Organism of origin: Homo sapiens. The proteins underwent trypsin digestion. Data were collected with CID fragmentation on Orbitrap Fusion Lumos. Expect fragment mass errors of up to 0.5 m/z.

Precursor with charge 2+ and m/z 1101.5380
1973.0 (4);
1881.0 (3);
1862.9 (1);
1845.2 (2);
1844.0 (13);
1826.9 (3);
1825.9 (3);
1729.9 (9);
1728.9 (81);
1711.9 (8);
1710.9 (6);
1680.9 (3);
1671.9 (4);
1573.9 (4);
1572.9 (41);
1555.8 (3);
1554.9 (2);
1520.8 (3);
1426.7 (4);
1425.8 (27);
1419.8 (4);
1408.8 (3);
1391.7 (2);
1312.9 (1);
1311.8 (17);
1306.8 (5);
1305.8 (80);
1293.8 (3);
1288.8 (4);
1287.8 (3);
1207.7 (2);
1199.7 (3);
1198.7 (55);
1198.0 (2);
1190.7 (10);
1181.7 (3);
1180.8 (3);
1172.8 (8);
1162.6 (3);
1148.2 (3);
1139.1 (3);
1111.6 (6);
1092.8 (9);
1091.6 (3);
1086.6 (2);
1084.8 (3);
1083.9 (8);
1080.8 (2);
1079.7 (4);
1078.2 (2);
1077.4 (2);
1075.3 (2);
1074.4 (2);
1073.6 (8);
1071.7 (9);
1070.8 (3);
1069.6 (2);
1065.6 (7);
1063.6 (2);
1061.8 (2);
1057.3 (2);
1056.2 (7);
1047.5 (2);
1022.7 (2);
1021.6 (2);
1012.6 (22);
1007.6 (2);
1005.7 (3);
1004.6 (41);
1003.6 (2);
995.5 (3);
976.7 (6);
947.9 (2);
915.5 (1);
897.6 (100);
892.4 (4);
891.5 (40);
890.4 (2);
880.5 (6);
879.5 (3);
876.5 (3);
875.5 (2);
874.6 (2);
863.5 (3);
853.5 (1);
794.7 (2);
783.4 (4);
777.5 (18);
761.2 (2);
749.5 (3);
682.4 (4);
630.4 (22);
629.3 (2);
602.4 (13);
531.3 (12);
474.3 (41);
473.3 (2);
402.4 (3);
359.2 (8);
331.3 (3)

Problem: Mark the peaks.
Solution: y(5) (682.4), y(6) (783.4), y(7) (897.6), y(8) (1012.6), y(9) (1111.6), y(10) (1198.7), y(11) (1311.8), y(12) (1425.8), y(13) (1572.9), y(14) (1671.9), y(15) (1728.9), y(16) (1844.0), b(1) (359.2), b(2) (474.3), b(3) (531.3), b(4) (630.4), b(5) (777.5), b(6) (891.5), b(7) (1004.6), b(8) (1091.6), b(9) (1190.7), b(10) (1305.8), b(11) (1419.8), b(12) (1520.8), b(13) (1680.9), b(15) (1881.0), y(7)-H2O (879.5), y(7)-NH3 (880.5), y(8)-NH3 (995.5), y(10)-H2O (1180.8), y(11)-H2O (1293.8), y(12)-NH3 (1408.8), y(13)-NH3 (1555.8), y(15)-H2O (1710.9), y(15)-NH3 (1711.9), y(16)-H2O (1825.9), b(8)-H2O (1073.6), b(9)-H2O (1172.8), b(10)-H2O (1287.8), b(10)-NH3 (1288.8), b(15)-H2O (1862.9), a(1) (331.3), a(4) (602.4), a(5) (749.5), a(6) (863.5), a(7) (976.7), precursor-H2O²⁺ (1092.8), b(6)+i (892.4), b(7)+i (1005.7), b(8)-H2O+i (1074.4), y(10)+i (1199.7), b(10)+i (1306.8), y(11)+i (1312.9), y(12)+i (1426.7), y(13)+i (1573.9), y(15)+i (1729.9), y(16)+i (1845.2)

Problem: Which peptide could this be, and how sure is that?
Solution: [+229.1629]-EDGVFNISVDNTC[+57.0215]SLFR
Match probability: 0.99